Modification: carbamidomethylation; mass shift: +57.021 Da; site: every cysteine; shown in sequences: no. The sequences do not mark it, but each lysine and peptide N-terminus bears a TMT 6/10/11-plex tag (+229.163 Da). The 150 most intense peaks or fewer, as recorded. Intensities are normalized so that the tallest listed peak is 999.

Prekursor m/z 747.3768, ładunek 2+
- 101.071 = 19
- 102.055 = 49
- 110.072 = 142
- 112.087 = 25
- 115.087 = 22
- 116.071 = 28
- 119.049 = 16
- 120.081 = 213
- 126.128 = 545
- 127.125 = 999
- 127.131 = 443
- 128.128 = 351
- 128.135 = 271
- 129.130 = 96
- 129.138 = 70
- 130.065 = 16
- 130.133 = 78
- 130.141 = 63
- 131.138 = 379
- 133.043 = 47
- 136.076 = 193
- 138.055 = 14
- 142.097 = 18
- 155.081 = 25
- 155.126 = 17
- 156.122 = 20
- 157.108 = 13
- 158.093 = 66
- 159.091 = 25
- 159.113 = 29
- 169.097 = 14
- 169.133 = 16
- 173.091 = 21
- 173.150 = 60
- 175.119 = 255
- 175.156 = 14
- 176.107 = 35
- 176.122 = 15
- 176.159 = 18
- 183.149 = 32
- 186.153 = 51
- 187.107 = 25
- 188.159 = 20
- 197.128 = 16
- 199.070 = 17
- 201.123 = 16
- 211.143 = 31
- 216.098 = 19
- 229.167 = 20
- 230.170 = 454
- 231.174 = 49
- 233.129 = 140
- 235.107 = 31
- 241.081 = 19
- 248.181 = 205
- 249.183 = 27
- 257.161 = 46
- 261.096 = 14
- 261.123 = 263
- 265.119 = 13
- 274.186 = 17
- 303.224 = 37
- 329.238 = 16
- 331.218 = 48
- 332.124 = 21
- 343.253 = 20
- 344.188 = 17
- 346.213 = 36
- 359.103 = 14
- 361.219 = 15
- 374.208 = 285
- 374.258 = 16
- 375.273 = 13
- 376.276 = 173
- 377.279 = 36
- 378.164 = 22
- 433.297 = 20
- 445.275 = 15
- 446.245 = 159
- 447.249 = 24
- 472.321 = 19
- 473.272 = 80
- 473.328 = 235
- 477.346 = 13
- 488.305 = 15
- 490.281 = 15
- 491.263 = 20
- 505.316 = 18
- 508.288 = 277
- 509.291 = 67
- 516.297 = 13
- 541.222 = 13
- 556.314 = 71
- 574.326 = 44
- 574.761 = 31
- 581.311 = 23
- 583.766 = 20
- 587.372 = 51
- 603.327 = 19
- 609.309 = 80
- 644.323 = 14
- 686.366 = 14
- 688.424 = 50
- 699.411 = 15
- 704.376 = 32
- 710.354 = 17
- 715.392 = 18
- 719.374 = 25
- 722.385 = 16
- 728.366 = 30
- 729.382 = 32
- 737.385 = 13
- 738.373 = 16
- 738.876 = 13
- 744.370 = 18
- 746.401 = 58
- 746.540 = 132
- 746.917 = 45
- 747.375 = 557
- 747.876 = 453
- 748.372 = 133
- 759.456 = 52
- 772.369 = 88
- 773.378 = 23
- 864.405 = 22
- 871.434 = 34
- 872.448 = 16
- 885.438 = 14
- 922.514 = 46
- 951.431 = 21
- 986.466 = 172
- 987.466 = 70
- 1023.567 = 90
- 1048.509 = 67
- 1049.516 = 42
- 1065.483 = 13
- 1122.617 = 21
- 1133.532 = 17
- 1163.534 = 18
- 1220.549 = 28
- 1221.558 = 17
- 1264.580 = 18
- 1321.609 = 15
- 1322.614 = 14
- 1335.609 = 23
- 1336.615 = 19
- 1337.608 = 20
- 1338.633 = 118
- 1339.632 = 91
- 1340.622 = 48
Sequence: TN[Deamidated]YYVDFSVR - near certain
Formula: C66[13C]4H101N14[15N]O21
Error: -0.7 ppm
Share of listed intensity explained: 64%
Cleavages seen: 9 of 9
Residues whose order the peaks leave open: none
Ions assigned: imm(R-NH3) at 112.087, imm(F) at 120.081, reporter ion at 126.128, reporter ion at 127.125, reporter ion at 127.131, reporter ion at 128.128, reporter ion at 128.135, reporter ion at 129.130, reporter ion at 129.138, reporter ion at 130.133, reporter ion at 130.141, reporter ion at 131.138, imm(Y) at 136.076, y1-H2O at 157.108, y1-NH3 at 158.093, y1 at 175.119, y1 iso1 at 176.122, cleaved tag at 230.170, cleaved tag iso1 at 231.174, y2-NH3 at 257.161, y2 at 274.186, a1 at 303.224, b1 at 331.218, y3-NH3 at 344.188, y3 at 361.219, internal YVD at 378.164, b2 at 446.245, b2 iso1 at 447.249, y4-H2O at 490.281, y4-NH3 at 491.263, y4 at 508.288, y4 iso1 at 509.291, a3 at 581.311, b3 at 609.309, y6-H2O at 704.376, y6 at 722.385, precursor-H2O++ at 738.373, precursor-H2O++ iso1 at 738.876, precursor++ at 747.375, precursor++ iso1 at 747.876, precursor++ iso2 at 748.372, b4 at 772.369, b4 iso1 at 773.378, b5 at 871.434, y7 at 885.438, b6 at 986.466, b6 iso1 at 987.466, y8 at 1048.509, y8 iso1 at 1049.516, b7 at 1133.532, y9 at 1163.534

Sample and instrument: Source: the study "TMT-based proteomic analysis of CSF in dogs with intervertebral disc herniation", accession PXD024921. This one is from Canis lupus familiaris. Recorded for this sample: material: cerebrospinal fluid; multiplexed groups: intervertebral disc herniation and healthy control, with pooled internal standard. Cleavage enzyme: trypsin. Spectrometer: Q Exactive Plus.